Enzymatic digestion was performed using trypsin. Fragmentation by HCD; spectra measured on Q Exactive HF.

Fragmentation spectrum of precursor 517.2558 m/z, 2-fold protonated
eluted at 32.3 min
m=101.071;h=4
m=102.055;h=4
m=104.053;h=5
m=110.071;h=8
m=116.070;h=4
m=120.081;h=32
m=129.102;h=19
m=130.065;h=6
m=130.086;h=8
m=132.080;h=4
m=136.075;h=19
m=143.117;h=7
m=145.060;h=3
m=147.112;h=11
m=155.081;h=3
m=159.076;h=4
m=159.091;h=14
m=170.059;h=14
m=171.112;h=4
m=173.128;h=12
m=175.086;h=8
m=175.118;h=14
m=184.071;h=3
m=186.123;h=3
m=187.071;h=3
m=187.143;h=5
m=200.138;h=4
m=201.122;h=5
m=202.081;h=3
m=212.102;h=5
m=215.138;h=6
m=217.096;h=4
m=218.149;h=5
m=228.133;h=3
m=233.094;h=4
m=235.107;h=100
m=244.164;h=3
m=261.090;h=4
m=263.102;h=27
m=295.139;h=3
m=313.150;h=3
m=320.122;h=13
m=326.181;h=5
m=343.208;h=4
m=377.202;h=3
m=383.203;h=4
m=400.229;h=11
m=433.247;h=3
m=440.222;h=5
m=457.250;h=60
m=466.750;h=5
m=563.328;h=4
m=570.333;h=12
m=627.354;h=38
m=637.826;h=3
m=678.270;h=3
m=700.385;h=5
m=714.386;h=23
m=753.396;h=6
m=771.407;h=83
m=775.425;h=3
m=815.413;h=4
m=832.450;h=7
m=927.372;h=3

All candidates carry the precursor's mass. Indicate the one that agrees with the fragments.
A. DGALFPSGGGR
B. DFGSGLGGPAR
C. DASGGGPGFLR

Choice B (DFGSGLGGPAR).

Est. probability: 0.99
Identified fragments: y1 (175.118), y3 (343.208), y4 (400.229), y5 (457.250), y6 (570.333), y7 (627.354), y8 (714.386), y9 (771.407), b2 (263.102), b3 (320.122), y3-NH3 (326.181), y4-NH3 (383.203), y5-NH3 (440.222), y9-H2O (753.396), y9-H2O^2+ (377.202), a2 (235.107), int. GL-CO (143.117), int. GS (145.060), int. GP (155.081), int. GL (171.112), int. GSG-H2O (184.071), int. GSG (202.081), int. GGP (212.102), int. GLG (228.133), Imm-F (120.081)